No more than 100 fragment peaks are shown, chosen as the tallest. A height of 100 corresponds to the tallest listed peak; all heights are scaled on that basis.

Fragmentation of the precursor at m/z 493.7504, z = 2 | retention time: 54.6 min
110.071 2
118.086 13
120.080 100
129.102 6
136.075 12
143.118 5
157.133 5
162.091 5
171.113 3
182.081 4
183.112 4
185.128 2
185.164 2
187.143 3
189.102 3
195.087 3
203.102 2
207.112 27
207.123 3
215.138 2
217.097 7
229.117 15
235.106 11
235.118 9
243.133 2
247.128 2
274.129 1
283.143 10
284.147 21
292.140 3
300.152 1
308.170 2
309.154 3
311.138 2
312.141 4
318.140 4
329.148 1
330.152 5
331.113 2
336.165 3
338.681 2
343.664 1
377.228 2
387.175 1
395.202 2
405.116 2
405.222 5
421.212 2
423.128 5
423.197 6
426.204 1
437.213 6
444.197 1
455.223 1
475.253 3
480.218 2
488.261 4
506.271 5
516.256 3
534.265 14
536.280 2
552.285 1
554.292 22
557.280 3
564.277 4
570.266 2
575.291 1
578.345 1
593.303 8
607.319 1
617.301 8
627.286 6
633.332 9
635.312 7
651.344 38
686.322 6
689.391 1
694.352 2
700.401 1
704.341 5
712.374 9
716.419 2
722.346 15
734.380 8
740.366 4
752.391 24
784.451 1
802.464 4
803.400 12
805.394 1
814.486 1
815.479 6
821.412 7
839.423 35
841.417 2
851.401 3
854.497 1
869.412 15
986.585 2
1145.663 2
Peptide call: FSTPHGLEV, 99%
Modified residues: none
Calculated monoisotopic mass: 985.4869 Da
Precursor error: -0.7 ppm
Share of listed intensity explained: 64%
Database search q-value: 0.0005
Neutral mass: 985.486 Da
Stretches of unproven order: none
Peak identities: y1 at 118.086, y2 at 247.128, y5 at 554.292, y6 at 651.344, y7 at 752.391, y8 at 839.423, b2 at 235.106, b5 at 570.266, b6 at 627.286, b7 at 740.366, b8 at 869.412, y2-H2O at 229.117, y5-H2O at 536.280, y6-H2O at 633.332, y7-H2O at 734.380, y8-H2O at 821.412, b2-H2O at 217.097, b8-H2O at 851.401, b8-H2O++ at 426.204, a2 at 207.112, a7 at 712.374, a8 at 841.417, internal GL-CO at 143.118, internal GL at 171.113, internal HG at 195.087, internal PH-CO at 207.123, internal LE-CO at 215.138, internal PH at 235.118, internal LE at 243.133, internal PHG at 292.140, internal GLE at 300.152, internal HGL at 308.170, internal TPH at 336.165, internal PHGL at 405.222, internal STPH at 423.197, internal HGLE at 437.213, internal PHGLE at 534.265, H immonium at 110.071, F immonium at 120.080

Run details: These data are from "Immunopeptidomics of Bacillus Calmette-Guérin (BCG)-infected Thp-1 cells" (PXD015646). The experiment did not involve protease digestion of the sample. Measurements were performed with Orbitrap Fusion Lumos as the instrument.